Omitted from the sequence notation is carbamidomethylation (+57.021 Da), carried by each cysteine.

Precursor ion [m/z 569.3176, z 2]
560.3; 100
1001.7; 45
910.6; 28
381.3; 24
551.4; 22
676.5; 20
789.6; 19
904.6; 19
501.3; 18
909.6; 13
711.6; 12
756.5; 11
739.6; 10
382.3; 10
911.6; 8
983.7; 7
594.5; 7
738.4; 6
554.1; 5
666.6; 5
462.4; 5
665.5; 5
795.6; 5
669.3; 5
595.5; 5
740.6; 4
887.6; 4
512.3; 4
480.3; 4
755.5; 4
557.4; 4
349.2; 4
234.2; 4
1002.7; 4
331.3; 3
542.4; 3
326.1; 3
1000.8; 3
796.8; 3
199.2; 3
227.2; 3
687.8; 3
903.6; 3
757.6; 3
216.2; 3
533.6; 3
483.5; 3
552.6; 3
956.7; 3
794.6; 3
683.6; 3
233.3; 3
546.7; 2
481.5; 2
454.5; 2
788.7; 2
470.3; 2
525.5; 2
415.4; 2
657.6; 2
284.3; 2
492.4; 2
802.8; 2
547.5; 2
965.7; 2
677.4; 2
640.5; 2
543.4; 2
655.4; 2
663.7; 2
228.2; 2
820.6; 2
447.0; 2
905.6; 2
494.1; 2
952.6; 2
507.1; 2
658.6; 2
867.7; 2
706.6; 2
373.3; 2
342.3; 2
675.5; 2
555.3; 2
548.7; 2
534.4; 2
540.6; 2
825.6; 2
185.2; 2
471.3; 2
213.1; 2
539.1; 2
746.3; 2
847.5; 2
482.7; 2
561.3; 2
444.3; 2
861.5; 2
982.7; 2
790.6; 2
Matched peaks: 216.2 b2-H2O, 331.3 b3-H2O, 349.2 b3, 415.4 y4-NH3, 462.4 b4, 501.3 y9++, 542.4 b5-NH3, 560.3 precursor-H2O++, 676.5 y6, 677.4 y6 isotope, 789.6 y7, 790.6 y7 isotope, 820.6 b8, 887.6 y8-NH3, 904.6 y8, 905.6 y8 isotope, 965.7 b9-H2O, 1001.7 y9, 1002.7 y9 isotope
Suggested sequence: K[Label:13C(6)15N(2)]PDLPFGGYK[Label:13C(6)15N(2)] (confidence 99%)
Modifications: a heavy SILAC label on K1 and a heavy SILAC label on K10
Molecular formula: C42[13C]12H80N8[15N]4O14
Monoisotopic mass: 1136.6201 Da
Error: +0.5 ppm
Bond coverage: 5 of 9
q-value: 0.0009
From protein: Putative aldehyde dehydrogenase (SAV2122, Q99SD6)
Location: 439-448
Organism: Staphylococcus aureus
Neutral mass: 1136.621 Da
Order taken from the database: P5-G8, Y9-K10

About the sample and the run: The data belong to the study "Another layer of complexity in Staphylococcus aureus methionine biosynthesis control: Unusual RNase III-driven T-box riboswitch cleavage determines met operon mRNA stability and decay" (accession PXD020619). Organism(s): Staphylococcus aureus subsp. aureus str. Newman. Digestion enzyme: trypsin. The method of fragmentation was CID. Fragment m/z values are accurate only to about 0.5.